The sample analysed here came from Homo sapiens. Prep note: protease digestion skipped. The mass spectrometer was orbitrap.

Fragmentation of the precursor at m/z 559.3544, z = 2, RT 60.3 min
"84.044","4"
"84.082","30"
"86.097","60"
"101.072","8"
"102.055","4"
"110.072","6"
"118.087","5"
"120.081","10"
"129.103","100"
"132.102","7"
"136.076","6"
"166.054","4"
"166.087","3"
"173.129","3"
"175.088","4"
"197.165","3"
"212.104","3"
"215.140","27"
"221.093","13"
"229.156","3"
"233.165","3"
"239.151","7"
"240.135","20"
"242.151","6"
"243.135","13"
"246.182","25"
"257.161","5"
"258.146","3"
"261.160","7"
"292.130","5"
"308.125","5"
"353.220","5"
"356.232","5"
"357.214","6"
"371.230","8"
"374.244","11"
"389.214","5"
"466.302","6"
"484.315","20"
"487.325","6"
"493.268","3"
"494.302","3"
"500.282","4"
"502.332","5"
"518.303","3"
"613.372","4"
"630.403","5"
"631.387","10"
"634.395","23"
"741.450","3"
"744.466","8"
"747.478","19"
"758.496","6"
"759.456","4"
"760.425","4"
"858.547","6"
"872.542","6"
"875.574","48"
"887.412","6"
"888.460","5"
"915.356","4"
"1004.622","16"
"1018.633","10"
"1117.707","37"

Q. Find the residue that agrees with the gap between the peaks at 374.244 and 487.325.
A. The peaks are 113.081 apart, matching leucine or isoleucine (L/I) with residue mass 113.084.

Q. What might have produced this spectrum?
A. {"LEKIFLQKV": 0.99}

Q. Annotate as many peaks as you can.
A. 84.04 imm(E-H2O) | 84.08 imm(K-NH3) | 86.10 imm(L/I) | 101.07 imm(Q) | 102.06 imm(E) | 118.09 y(1) | 120.08 imm(F) | 215.14 a(2) | 229.16 y(2)-NH3 | 233.17 int. IF-CO | 240.14 int. EK-H2O | 242.15 int. LQ | 243.14 b(2) | 246.18 y(2) | 257.16 int. QK | 258.15 int. EK | 261.16 int. IF | 353.22 b(3)-H2O | 356.23 y(3)-H2O | 357.21 y(3)-NH3 | 371.23 b(3) | 374.24 y(3) | 466.30 b(4)-H2O | 484.32 b(4) | 487.33 y(4) | 494.30 y(8)-NH3++ | 518.30 int. EKIF | 613.37 b(5)-H2O | 631.39 b(5) | 634.40 y(5) | 744.47 b(6) | 747.48 y(6) | 858.55 y(7)-NH3 | 875.57 y(7) | 1004.62 y(8) | 1117.71 precursor

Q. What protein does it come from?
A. Bromodomain-containing protein 2 (BRD2, P25440), residues 169 to 177 (not unique: other genes encoding it, 1).

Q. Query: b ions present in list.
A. b2, b3, b4, b5 and b6.